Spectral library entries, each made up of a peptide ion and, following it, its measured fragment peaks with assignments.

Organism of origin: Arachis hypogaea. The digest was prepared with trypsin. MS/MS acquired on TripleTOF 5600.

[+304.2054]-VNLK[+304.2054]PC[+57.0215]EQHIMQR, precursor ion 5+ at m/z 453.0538
(110.07 47) = immonium H
(136.08 20)
(143.10 34)
(143.11 41)
(145.10 36)
(145.11 18)
(161.11 24)
(163.11 15)
(175.12 31) = y1
(201.18 55)
(205.19 16)
(219.20 29)
(221.10 20)
(223.20 17)
(230.10 23)
(249.10 31)
(258.09 25)
(286.15 16) = y2-NH3
(303.19 9)
(304.22 16)
(305.20 25)
(305.21 68) = whole tag
(305.22 29)
(323.23 25)
(376.25 12)
(376.29 10) = a1
(387.13 25) = int PC[+57.0215]E
(395.16 16)
(400.19 10) = y9³⁺
(404.17 14)
(404.28 69) = b1
(404.31 12)
(417.18 10)
(418.30 16)
(419.24 12)
(434.21 32) = y3
(451.31 30)
(462.24 10)
(490.31 11)
(508.27 10)
(517.32 14)
(518.32 100) = b2
(522.36 28)
(538.34 12)
(547.30 35) = y4
(547.33 12)
(551.25 10) = y8²⁺
(612.35 10)
(624.25 17)
(631.40 12) = b3
(648.45 15)
(652.24 10)
(684.36 37) = y5
(759.43 25)
(812.42 20) = y6
(941.48 53) = y7
(943.58 13)
(1029.55 10)
(1101.48 16) = y8
(1101.57 13)
(1102.51 12)
(1103.49 10)
(1198.55 37) = y9
(1200.52 9)
Estimated probability: 99%

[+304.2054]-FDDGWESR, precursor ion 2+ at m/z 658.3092
(110.07 3)
(130.06 4)
(136.08 4)
(141.10 3)
(143.10 3)
(145.11 4)
(147.11 3)
(149.12 3)
(159.09 4) = immonium W
(163.11 7)
(175.12 11) = y1
(187.09 4)
(201.18 14)
(203.19 4)
(205.19 4)
(219.19 7)
(244.10 3)
(245.13 3)
(262.15 19) = y2
(262.17 4)
(305.22 5)
(373.17 3)
(391.20 4) = y3
(419.24 3)
(420.23 3)
(451.31 7)
(451.33 5)
(452.28 3) = b1
(551.28 3)
(567.28 3)
(567.31 6) = b2
(634.27 6)
(634.29 20) = y5
(634.32 8)
(649.84 3)
(682.34 7) = b3
(739.34 3)
(739.38 4)
(749.30 10)
(749.33 8) = y6
(864.32 3)
(864.37 4)
(865.35 3)
(896.53 3)
(897.40 3)
(897.45 4)
(1010.45 3)
(1010.61 4)
(1011.40 14)
(1011.44 8)
(1011.46 8)
(1012.38 7)
(1054.47 7) = b6
(1095.49 4)
(1097.40 4)
(1151.51 3)
(1154.51 4)
(1169.52 4)
(1171.51 3)
(1172.50 4)
(1173.54 6)
(1314.81 12)
(1315.61 100)
(1316.58 18)
Estimated probability: 99%